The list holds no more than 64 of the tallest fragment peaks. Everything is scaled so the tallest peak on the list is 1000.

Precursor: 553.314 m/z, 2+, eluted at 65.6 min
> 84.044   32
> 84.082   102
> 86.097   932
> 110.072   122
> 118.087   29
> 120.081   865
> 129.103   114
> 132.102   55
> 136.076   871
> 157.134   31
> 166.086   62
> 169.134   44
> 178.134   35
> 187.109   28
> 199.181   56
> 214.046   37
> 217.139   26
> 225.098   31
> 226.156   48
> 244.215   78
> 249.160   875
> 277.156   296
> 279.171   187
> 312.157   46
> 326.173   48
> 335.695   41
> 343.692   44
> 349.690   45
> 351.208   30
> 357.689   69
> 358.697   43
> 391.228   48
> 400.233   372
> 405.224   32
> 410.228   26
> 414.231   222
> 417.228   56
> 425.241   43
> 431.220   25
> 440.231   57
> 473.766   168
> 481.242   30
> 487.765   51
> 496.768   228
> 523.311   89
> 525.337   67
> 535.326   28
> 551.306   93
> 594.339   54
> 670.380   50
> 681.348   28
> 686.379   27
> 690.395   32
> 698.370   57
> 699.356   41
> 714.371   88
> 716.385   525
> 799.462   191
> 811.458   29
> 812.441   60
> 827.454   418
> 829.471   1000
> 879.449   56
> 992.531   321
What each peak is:
  86.097 L/I immonium
  110.072 H immonium
  120.081 F immonium
  132.102 y1
  136.076 Y immonium
  225.098 int. SH
  249.160 a2
  277.156 b2
  279.171 y2
  349.690 y6-H2O++
  358.697 y6++
  405.224 b7-H2O++
  414.231 b7++
  487.765 b8++
  496.768 y8++
  690.395 b6
  698.370 y6-H2O
  699.356 y6-NH3
  716.385 y6
  799.462 a7
  811.458 y7-H2O
  812.441 y7-NH3
  827.454 b7
  829.471 y7
  992.531 y8
Candidate: LYLGRSHFL (confidence 99%)
Mods: none; Chemical formula: C53H80N14O12; Monoisotopic mass: 1104.6080 Da; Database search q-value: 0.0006; Source protein: Ribosome quality control complex subunit TCF25 (TCF25, Q9BQ70); Observed mass: 1104.613 Da

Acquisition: This one is from Homo sapiens. The sample: extract: MHC class I immunoprecipitated peptides. The peptides under study were measured in the absence of a protease digestion step. MS used: orbitrap.